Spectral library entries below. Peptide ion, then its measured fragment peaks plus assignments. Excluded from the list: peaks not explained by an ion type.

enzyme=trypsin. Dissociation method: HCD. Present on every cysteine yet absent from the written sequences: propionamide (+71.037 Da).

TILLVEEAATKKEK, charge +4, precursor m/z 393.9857
129.102 694 y1-H2O
130.086 353 y1-NH3
147.113 403 y1
187.144 807 a2
197.128 75 b2-H2O
215.139 999 b2
258.145 106 y2-H2O
310.212 84 b3-H2O
328.222 747 b3
404.250 88 y3
441.307 151 b4
508.275 96 y9-H2O^2
633.392 122 y5
704.429 115 y6
775.466 100 y7
Confidence: 0.99

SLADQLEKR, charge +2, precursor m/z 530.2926
84.045 113 E-H2O immonium
84.081 192 K-NH3 immonium
86.097 559 L/I immonium
101.071 89 Q immonium
102.055 56 E immonium
157.133 52 internal LA-CO
158.093 31 y1-NH3
159.077 52 internal AD-CO
173.128 999 a2
175.119 246 y1
185.128 42 internal LA
187.071 60 internal AD
201.123 410 b2
272.158 52 b3
303.213 151 y2
315.128 31 internal ADQ
328.690 41 y5-NH3^2
394.716 52 y6^2
430.235 170 y7^2
432.256 73 y3
486.777 36 y8^2
545.339 94 y4
673.398 137 y5
788.426 168 y6
859.462 291 y7
Confidence: 0.99

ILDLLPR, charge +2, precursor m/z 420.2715
70.066 179 P immonium
86.097 999 L/I immonium
158.092 15 y1-NH3
175.119 65 y1
199.180 222 a2
227.175 47 b2
255.145 41 y2-NH3
272.172 37 y2
342.205 24 b3
385.254 18 y3
498.340 80 y4
613.367 114 y5
726.446 28 y6
Confidence: 0.99

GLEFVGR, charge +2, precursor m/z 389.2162
72.081 246 V immonium
84.045 76 E-H2O immonium
86.097 999 L/I immonium
102.055 108 E immonium
112.087 22 R-NH3 immonium
120.081 659 F immonium
143.118 946 a2
158.092 30 y1-NH3
171.112 244 b2
175.119 164 y1
215.113 37 y2-NH3
215.138 22 internal LE-CO
232.140 165 y2
243.133 30 internal LE
249.123 185 internal EF-CO
277.118 139 internal EF
300.153 21 b3
314.182 29 y3-NH3
331.208 126 y3
478.276 194 y4
589.311 32 y5-H2O
607.316 150 y5
Confidence: 0.98

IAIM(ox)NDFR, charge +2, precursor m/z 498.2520
86.097 999 L/I immonium
87.056 44 N immonium
88.040 23 D immonium
120.081 300 F immonium
157.133 232 a2
175.119 117 y1
185.128 154 b2
322.187 180 y2
551.255 69 y4
634.292 74 y5-CH4SO
698.291 91 y5
811.366 27 y6
882.404 24 y7
Confidence: 0.99

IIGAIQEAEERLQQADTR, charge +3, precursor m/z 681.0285
143.118 25 internal IG-CO
157.133 66 internal AI-CO
158.093 31 y1-NH3
171.112 57 internal IG
175.119 135 y1
185.128 38 internal AI
199.180 715 a2
227.175 189 b2
242.150 163 internal IQ
259.139 28 y2-NH3
276.166 999 y2
284.197 172 b3
327.239 112 a4
355.233 154 b4
494.269 26 y8^2
558.794 28 y9^2
623.309 36 y10^2
658.831 85 y11^2
723.351 99 y12^2
778.372 36 y13-H2O^2
778.867 68 y13-NH3^2
787.380 227 y13^2
831.430 37 y7
843.924 154 y14^2
879.444 77 y15^2
907.952 980 y16^2
964.495 112 y17^2
Confidence: 0.99